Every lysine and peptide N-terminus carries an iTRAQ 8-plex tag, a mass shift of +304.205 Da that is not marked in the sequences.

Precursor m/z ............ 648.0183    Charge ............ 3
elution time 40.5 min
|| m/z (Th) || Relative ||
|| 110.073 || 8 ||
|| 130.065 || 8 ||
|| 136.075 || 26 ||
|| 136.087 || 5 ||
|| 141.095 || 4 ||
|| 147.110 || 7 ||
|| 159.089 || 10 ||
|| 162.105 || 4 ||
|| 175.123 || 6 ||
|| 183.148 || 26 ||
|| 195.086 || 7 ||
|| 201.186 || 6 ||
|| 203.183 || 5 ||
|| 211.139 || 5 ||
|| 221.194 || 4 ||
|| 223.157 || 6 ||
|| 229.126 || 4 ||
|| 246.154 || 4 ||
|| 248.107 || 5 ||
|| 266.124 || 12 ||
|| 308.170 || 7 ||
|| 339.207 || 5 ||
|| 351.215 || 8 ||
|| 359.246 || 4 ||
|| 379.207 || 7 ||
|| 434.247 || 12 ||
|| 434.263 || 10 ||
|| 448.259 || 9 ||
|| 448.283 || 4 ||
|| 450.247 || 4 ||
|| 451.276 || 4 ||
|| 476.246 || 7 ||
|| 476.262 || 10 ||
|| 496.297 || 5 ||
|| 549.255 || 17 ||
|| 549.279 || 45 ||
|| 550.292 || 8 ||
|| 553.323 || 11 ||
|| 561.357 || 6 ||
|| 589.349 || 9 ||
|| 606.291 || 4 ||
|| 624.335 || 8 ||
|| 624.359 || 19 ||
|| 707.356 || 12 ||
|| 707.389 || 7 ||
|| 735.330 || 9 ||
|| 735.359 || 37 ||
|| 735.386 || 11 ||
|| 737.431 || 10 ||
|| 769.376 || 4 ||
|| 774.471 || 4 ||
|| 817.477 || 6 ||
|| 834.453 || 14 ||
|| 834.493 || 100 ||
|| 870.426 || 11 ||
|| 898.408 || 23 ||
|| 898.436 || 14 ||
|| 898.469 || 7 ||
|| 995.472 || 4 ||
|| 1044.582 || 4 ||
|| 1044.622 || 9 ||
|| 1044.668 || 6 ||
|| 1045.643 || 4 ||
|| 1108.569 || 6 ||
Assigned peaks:
Imm-H 110.073
Imm-Y 136.075
y1 175.123
int PI-CO 183.148
int GH 195.086
int PI 211.139
y2-NH3 229.126
y2 246.154
int AGH 266.124
int GHI 308.170
int PIAG 339.207
y3 359.246
int IAGH 379.207
b1 434.247
int PIAGH 476.262
y4 496.297
b2 549.279
y5 553.323
int PIAGHI 589.349
y6 624.359
a3 707.356
b3 735.359
y7 737.431
y8-NH3 817.477
y8 834.493
a4 870.426
b4 898.436
b5 995.472
y10 1044.622
y10 13C 1045.643
b6 1108.569
Rank 1: EDWYPIPIAGHIAR [99%]
Modified residues: only the fixed ones
Formula: C84[13C]7H136N23[15N]O23
Error: -4.4 ppm
Explained intensity: 65%
Backbone bonds with an ion: 13 of 13
Protein match: Radical SAM core domain-containing protein (TEU_01410, A0A097QRK0)
Protein positions: 354-367
Taxon: Thermococcus eurythermalis
Residues whose order the peaks leave open: none

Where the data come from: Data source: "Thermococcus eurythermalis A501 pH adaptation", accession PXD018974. Origin (species): Thermococcus eurythermalis. Sample conditions: strain: A501; material: cells; medium: Thermococcales rich medium; time: mid-exponential phase; mixed conditions: pH 4, pH 7 (control), pH 9; genome: CP008887-CP008888. The peptides come from proteins digested with trypsin. Instrument | TripleTOF 5600.